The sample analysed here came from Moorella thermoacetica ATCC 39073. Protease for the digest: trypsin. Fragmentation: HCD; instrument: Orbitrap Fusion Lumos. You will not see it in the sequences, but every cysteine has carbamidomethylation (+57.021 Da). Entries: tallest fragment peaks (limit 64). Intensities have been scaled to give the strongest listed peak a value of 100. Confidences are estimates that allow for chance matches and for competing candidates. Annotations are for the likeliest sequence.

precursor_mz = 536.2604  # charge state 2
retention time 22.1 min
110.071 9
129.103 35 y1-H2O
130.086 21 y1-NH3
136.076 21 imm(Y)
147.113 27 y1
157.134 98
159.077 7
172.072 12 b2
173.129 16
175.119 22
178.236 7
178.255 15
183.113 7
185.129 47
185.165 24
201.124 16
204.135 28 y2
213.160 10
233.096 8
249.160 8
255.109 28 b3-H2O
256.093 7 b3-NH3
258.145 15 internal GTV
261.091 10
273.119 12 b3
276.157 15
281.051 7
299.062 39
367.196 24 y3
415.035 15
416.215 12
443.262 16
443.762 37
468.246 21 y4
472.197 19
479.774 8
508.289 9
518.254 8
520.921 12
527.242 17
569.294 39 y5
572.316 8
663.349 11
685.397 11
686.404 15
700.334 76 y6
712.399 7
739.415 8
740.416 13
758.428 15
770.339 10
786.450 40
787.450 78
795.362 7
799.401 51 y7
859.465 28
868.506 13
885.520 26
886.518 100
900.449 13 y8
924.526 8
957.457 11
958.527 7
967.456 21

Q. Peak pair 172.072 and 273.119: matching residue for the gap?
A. With a residue mass of 101.048, threonine (T) matches the gap of 101.047.

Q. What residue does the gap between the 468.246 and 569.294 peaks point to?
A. The step is 101.048; threonine (T) has residue mass 101.048 and matches it.

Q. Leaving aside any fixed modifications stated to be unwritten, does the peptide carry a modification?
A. No, nothing to report.

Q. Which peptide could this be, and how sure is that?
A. NGTVMTTYGK (0.99)
Probable second peptide in the scan: AIVTLRPGDK (2+, m/z 535.32): b2 185.129, y4 416.215, y5 572.316, y6 685.397, y7 786.450, y8 885.520